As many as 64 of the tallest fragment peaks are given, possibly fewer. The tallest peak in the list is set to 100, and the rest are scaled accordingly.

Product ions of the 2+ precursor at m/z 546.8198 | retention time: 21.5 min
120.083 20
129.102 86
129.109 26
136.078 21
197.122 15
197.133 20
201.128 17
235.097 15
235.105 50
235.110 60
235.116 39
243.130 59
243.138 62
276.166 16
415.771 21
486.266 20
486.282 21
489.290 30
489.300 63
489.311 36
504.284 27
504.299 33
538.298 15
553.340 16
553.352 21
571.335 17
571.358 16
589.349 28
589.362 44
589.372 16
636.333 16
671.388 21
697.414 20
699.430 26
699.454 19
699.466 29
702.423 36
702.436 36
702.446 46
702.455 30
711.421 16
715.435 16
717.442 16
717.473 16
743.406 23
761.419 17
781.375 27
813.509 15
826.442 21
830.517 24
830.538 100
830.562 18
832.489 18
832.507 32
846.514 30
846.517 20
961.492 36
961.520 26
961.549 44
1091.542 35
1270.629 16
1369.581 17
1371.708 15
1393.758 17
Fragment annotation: y_5 at 589.362, y_6 at 702.436, y_7 at 830.538, y_7^2 at 415.771, y_8^2 at 489.300, b_4 at 504.284, b_7 at 832.489, b_8 at 961.549, y_2-H2O at 243.130, y_5-H2O at 571.335, y_7-NH3 at 813.509, b_4-H2O at 486.266, a_2 at 235.110, p-NH3^2 at 538.298, imm. F at 120.083
What it could be:
* DFKIKTVEL (confidence 98%)
Calculated mass: 1091.6227 Da | Mass error: +2.2 ppm | Share of listed intensity explained: 31% | Measured neutral mass: 1091.625 Da | Residues whose order the peaks leave open: K5-V7

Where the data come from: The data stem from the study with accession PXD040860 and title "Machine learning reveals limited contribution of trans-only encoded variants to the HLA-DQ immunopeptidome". The sample is from Homo sapiens. HLA-DQ-bound peptides were purified with an HLA-DQ-specific antibody from 16 HLA-homozygous B lymphoblastoid cell lines covering 14 frequent HLA-DQ molecules. The data were used to train and evaluate a peptide presentation predictor and to test whether trans-only HLA-DQ alpha/beta variants contribute to the HLA-DQ immunopeptidome. Each cell line's eluate was fractionated by reversed-phase HPLC, and each fraction was run separately. Recorded for this sample: run type: fraction series; strain: IHW09023; material: HLA-homozygous B lymphoblastoid cells; medium: RPMI with 15% fetal bovine serum and sodium pyruvate; extract: HLA-DQ-bound peptides (SPVL3 antibody affinity eluate); fraction: RP-HPLC fraction 21. No protease digestion was performed before the peptides were measured. Run on TripleTOF 5600.